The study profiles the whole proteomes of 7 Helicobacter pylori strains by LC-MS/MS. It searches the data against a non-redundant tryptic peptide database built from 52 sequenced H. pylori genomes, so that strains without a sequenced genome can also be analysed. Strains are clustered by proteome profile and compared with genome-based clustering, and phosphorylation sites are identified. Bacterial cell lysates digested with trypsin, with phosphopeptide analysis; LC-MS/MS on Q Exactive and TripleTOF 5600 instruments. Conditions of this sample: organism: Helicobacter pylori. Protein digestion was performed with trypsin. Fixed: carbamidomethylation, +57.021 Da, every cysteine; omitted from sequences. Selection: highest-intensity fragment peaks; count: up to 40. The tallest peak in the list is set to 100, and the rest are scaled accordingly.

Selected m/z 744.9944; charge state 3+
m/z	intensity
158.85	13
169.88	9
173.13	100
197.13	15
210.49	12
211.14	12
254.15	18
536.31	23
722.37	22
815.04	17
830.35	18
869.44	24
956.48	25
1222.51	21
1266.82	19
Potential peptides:
1. SISDNADEEANMSFDAFLEK - 0.60
Neutral mass: 2231.961 Da
Interpreted peaks: 173.13: a2, 536.31: y4, 722.37: y6, 869.44: y7, 956.48: y8